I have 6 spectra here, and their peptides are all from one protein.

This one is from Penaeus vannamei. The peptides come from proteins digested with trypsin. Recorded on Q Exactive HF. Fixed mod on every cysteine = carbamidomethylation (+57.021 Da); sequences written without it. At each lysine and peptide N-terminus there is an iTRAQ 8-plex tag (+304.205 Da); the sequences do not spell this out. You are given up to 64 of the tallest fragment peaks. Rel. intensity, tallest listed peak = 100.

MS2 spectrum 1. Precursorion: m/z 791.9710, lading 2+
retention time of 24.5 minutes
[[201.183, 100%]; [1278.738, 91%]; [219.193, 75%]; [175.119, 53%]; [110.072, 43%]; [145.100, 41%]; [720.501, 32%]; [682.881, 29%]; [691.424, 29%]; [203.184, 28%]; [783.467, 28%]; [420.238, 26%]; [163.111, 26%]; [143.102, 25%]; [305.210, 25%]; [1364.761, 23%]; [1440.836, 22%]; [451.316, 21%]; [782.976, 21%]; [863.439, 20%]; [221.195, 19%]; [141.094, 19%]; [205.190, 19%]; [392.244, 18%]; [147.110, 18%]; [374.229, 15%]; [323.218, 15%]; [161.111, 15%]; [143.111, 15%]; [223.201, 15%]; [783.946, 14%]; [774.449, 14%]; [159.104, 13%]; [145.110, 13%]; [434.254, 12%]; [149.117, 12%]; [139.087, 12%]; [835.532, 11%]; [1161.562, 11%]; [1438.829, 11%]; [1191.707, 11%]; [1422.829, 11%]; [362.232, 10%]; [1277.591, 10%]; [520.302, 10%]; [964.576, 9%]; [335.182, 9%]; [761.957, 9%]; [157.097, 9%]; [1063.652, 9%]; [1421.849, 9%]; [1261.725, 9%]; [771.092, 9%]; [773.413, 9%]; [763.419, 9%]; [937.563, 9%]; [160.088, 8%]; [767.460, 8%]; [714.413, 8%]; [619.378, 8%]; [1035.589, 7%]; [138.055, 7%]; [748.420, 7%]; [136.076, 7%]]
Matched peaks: 175.12 = y1; 720.50 = y3; 835.53 = y4; 964.58 = y5; 1063.65 = y6; 1191.71 = y7; 392.24 = b1; 520.30 = b2; 619.38 = b3; 748.42 = b4; 863.44 = b5; 782.98 = parent-H2O(2+); 783.47 = parent-NH3(2+)
Candidate: SQVEDLKR [99%]

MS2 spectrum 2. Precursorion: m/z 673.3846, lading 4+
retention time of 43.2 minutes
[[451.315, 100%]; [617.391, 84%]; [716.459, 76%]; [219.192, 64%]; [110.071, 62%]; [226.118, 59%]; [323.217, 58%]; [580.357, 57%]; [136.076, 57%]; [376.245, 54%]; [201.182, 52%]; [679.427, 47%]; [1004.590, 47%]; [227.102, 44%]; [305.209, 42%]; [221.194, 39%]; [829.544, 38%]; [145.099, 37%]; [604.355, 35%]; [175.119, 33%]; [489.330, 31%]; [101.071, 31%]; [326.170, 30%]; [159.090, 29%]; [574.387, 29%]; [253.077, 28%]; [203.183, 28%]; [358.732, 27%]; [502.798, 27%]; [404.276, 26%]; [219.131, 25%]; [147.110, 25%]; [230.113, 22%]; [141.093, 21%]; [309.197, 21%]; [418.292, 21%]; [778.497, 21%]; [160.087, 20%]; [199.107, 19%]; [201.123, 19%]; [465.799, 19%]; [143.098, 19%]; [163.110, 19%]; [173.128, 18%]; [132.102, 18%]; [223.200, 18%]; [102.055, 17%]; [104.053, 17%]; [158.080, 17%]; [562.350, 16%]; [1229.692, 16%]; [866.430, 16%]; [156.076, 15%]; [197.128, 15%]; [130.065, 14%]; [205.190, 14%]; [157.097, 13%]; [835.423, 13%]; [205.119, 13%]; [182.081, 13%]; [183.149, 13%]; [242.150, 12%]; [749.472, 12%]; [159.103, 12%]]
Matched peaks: 451.32 = y1; 580.36 = y2; 679.43 = y3; 778.50 = y4; 1004.59 = y6; 502.80 = y6(2+); 1229.69 = y8; 376.25 = b1; 489.33 = b2; 617.39 = b3; 716.46 = b4; 829.54 = b5; 562.35 = y2-H2O; 326.17 = internal PEV; 101.07 = Imm-Q; 102.06 = Imm-E; 305.21 = whole tag
Candidate: ALQVITQSSQTPQPEVVEK [99%]

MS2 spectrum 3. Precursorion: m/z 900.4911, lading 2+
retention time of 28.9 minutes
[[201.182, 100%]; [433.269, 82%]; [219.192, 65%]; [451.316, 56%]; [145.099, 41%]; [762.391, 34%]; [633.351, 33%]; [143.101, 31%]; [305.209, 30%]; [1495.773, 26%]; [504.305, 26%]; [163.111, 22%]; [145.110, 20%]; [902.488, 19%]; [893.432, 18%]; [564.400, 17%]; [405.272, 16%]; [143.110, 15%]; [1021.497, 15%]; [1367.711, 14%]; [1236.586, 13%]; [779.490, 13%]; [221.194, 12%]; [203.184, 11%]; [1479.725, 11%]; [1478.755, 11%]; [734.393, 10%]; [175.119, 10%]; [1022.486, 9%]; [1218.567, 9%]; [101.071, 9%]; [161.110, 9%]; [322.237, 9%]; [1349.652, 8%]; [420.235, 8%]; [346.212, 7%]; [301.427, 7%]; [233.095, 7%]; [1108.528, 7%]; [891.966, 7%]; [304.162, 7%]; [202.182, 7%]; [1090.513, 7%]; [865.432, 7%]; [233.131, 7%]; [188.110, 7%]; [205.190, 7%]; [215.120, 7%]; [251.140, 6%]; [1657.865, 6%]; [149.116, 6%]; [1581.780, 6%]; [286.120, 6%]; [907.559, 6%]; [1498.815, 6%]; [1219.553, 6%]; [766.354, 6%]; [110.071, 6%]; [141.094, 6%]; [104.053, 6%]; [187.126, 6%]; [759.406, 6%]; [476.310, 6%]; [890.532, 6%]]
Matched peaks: 451.32 = y1; 564.40 = y2; 779.49 = y4; 907.56 = y5; 1367.71 = y9; 433.27 = b1; 504.31 = b2; 633.35 = b3; 762.39 = b4; 893.43 = b5; 1021.50 = b6; 1108.53 = b7; 1236.59 = b8; 1349.65 = b9; 890.53 = y5-NH3; 1090.51 = b7-H2O; 1218.57 = b8-H2O; 1219.55 = b8-NH3; 405.27 = a1; 476.31 = a2; 734.39 = a4; 865.43 = a5; 891.97 = parent-NH3(2+); 101.07 = Imm-Q; 104.05 = Imm-M; 305.21 = whole tag
Candidate: QAEEMQSQLK [99%]

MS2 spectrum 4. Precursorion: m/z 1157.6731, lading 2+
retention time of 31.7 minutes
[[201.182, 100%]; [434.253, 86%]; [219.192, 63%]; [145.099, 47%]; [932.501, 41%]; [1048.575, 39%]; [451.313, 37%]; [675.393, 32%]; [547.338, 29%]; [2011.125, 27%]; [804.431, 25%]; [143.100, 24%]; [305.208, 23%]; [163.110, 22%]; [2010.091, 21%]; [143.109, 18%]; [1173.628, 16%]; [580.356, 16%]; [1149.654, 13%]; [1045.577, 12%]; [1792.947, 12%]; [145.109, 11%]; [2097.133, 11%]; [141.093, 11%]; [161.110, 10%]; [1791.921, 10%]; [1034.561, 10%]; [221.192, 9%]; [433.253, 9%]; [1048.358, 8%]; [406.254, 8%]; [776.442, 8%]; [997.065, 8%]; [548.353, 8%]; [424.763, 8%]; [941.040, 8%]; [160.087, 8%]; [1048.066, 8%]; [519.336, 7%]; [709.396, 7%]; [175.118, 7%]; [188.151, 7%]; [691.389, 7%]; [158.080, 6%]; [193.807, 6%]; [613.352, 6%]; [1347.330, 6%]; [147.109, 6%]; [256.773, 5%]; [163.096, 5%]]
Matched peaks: 451.31 = y1; 580.36 = y2; 709.40 = y3; 941.04 = y10(2+); 434.25 = b1; 547.34 = b2; 675.39 = b3; 804.43 = b4; 932.50 = b5; 1045.58 = b6; 1173.63 = b7; 691.39 = y3-H2O; 406.25 = a1; 519.34 = a2; 776.44 = a4; 305.21 = whole tag
Candidate: ELQEQLQKEEK [99%]

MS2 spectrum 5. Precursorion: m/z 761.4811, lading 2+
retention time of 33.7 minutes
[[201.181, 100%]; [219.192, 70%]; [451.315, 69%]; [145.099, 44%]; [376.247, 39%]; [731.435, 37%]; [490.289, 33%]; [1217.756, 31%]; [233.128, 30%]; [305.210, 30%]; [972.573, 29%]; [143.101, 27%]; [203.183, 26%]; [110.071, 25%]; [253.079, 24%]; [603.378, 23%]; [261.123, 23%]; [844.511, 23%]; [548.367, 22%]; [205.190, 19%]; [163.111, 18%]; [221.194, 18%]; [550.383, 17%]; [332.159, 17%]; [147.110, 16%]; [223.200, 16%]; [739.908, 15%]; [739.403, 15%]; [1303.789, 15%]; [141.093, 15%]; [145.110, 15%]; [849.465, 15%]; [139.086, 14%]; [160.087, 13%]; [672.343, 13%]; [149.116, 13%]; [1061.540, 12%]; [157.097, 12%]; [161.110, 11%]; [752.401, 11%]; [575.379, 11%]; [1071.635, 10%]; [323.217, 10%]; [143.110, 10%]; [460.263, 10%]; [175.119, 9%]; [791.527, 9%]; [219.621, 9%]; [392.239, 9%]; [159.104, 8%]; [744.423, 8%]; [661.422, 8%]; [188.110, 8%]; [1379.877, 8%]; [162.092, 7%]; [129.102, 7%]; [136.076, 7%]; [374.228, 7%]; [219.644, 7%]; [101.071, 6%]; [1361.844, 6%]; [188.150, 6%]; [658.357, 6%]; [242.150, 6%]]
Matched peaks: 451.32 = y1; 550.38 = y2; 791.53 = y4; 376.25 = b1; 490.29 = b2; 603.38 = b3; 731.44 = b4; 844.51 = b5; 972.57 = b6; 1071.64 = b7; 661.42 = y3-NH3; 575.38 = a3; 101.07 = Imm-Q; 305.21 = whole tag
Candidate: ANLQLQVK [99%]

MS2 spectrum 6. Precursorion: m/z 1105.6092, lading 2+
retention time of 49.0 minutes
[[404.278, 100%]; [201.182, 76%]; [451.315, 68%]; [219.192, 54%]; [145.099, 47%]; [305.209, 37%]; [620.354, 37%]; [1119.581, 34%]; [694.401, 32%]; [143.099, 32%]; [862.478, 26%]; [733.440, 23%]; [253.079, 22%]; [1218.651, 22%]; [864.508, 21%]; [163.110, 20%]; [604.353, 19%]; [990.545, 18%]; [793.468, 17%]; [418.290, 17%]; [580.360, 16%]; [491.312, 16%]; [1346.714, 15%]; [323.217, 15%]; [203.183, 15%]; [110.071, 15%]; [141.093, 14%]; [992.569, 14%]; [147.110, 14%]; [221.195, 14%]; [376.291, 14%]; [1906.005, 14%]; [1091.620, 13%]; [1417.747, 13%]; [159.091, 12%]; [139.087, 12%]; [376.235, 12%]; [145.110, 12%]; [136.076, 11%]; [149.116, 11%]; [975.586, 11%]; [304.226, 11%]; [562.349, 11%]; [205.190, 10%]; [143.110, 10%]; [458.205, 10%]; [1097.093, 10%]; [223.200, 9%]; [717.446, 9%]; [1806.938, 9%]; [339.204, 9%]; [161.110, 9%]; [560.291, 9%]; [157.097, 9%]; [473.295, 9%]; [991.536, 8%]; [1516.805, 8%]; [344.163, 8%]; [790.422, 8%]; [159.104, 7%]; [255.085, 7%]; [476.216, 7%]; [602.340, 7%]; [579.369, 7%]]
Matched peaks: 451.32 = y1; 580.36 = y2; 694.40 = y3; 793.47 = y4; 864.51 = y5; 992.57 = y6; 1806.94 = y13; 404.28 = b1; 491.31 = b2; 620.35 = b3; 733.44 = b4; 862.48 = b5; 990.55 = b6; 1119.58 = b7; 1218.65 = b8; 1346.71 = b9; 1417.75 = b10; 1516.81 = b11; 562.35 = y2-H2O; 473.30 = b2-H2O; 602.34 = b3-H2O; 376.29 = a1; 1097.09 = parent-NH3(2+)
Candidate: VSELEQEVQAVNEK [99%]

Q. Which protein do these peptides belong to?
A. Putative ribosome-binding protein 1 isoform X4 (C7M84_002150, A0A3R7N799).

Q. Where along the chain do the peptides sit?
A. ALQVITQSSQTPQPEVVEK (13-31), SQVEDLKR (72-79), VSELEQEVQAVNEK (89-102), ANLQLQVK (150-157), QAEEMQSQLK (168-177), ELQEQLQKEEK (178-188).

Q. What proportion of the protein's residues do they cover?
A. They cover 25% of the protein, 70 of its 279 residues.